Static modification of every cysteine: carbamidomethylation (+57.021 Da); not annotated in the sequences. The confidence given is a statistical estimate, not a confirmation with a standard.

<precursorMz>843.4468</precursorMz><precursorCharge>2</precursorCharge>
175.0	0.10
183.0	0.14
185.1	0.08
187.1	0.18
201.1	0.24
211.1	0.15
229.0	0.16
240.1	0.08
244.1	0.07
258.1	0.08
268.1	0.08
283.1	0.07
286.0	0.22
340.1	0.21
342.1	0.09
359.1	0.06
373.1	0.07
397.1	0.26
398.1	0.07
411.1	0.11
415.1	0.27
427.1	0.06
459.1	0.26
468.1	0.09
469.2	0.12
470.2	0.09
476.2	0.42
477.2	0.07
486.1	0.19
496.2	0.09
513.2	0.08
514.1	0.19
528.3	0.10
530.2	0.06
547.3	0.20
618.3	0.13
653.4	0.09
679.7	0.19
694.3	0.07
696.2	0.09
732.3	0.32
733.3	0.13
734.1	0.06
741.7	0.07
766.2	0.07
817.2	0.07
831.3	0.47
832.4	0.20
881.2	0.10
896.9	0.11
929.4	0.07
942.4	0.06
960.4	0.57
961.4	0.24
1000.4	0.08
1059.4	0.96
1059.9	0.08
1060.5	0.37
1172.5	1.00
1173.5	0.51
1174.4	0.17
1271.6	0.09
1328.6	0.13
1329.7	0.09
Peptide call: EVEGVIVEVNAAPGFR - 99%
Modified residues: none | Molecular formula: C75H120N20O24 | Intensity explained: 68% | Protein: Cyanophycin synthetase (Tery_1965, Q113V7) | Order not fixed by the main ion series: E1-V2, P13-F15
Peak identities: y11 (1172.5), y10 (1059.4), y9 (960.4), y11 isotope (1173.5), y8 (831.3), y4 (476.2), y7 (732.3), b4 (415.1), b4-H2O (397.1), y4-NH3 (459.1), y9 isotope (961.4), a2 (201.1), b3-H2O (340.1), y8 isotope (832.4), y5 (547.3), b5 (514.1), a5 (486.1), b2 (229.0), b2-H2O (211.1), y6 (618.3), y13 (1328.6), y7 isotope (733.3), y1 (175.0), y12 (1271.6), y13 isotope (1329.7), b5-H2O (496.2), y4 isotope (477.2), y9-H2O (942.4)

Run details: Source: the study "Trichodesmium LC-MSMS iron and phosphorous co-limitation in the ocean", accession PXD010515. Species of origin: Trichodesmium erythraeum IMS101. The sample: strain: IMS101. The proteins underwent trypsin digestion. The instrument in this experiment was Orbitrap Fusion. Fragment m/z values are accurate only to about 0.5.